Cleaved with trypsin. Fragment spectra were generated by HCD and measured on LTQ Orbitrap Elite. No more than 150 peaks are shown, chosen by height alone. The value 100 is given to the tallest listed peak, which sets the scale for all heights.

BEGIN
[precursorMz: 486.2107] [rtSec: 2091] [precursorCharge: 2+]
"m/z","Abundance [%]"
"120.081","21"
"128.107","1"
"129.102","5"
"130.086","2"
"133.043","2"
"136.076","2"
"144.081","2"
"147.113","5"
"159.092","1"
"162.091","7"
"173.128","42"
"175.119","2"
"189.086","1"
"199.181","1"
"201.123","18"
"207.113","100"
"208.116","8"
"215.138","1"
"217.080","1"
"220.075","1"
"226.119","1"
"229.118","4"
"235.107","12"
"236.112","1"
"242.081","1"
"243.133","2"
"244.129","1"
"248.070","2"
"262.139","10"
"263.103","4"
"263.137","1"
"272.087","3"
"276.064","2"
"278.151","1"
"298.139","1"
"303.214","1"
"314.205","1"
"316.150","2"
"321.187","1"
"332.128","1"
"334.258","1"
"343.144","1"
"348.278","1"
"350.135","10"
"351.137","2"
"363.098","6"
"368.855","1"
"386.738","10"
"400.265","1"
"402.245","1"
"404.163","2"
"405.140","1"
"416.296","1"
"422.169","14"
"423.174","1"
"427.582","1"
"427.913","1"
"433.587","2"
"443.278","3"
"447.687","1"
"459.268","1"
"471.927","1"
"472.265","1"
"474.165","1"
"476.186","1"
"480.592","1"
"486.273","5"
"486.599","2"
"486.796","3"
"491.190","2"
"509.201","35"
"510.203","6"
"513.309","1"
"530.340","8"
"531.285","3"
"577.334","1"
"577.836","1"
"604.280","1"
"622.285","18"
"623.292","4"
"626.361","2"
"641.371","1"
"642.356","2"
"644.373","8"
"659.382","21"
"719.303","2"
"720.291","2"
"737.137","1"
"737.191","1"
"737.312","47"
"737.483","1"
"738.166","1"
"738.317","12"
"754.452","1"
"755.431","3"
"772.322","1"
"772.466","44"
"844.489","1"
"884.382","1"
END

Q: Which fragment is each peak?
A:
mz,ion
120.081,F immonium
129.102,y1-H2O
130.086,y1-NH3
133.043,C(cam) immonium
147.113,y1
173.128,int. IS-CO
201.123,int. IS
207.113,a2
208.116,a2 M+1
220.075,int. SC[+57.0215]-CO
229.118,int. DI
235.107,b2
236.112,b2 M+1
244.129,y2-H2O
248.070,int. SC[+57.0215]
262.139,y2
263.103,int. FD
276.064,int. C[+57.0215]D
298.139,int. DIS-H2O
316.150,int. DIS
350.135,b3
351.137,b3 M+1
363.098,int. SC[+57.0215]D
404.163,y3-H2O
405.140,y3-NH3
422.169,y3
423.174,y3 M+1
491.190,y4-H2O
509.201,y4
510.203,y4 M+1
604.280,y5-H2O
622.285,y5
623.292,y5 M+1
719.303,y6-H2O
720.291,y6-NH3
737.312,y6
738.317,y6 M+1
884.382,y7

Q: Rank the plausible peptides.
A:
#1 SFDISC[+57.0215]DK, probability 99%